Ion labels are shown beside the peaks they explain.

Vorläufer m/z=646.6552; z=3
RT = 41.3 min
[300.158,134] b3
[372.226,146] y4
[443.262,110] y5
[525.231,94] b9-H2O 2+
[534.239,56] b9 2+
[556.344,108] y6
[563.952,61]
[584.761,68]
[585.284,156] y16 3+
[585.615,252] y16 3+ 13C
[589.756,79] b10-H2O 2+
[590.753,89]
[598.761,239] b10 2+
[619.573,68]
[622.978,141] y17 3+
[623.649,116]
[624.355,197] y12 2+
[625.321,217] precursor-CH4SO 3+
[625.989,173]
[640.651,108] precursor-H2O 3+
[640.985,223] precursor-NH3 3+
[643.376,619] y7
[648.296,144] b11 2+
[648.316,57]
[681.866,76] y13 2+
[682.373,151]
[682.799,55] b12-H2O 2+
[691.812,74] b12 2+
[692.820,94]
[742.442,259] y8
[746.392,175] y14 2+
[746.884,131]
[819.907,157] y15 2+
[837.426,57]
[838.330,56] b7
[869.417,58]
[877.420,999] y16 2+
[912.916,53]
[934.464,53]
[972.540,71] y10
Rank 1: ALDM(+15.99)EDFKTEVSIAPGAK
Confidence: 99%
PTMs: oxidation on M4
Formula: C84H136N20O30S
Precursor error: -0.7 ppm
Intensity explained: 80%
Bond coverage: 14 of 17
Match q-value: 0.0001
Protein: Inter-alpha-trypsin inhibitor heavy chain 2 (ITIH2, A0AAA9RW75)
Neutral mass: 1936.944 Da

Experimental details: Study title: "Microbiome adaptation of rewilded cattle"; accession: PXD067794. Taxon: Bos taurus. Conditions of this sample: material: feces; setting: rewilded free-ranging herd, forest and coastal foraging; extract: microbial cell protein, in-gel tryptic digest. Digestion: trypsin. Instrument: timsTOF Pro.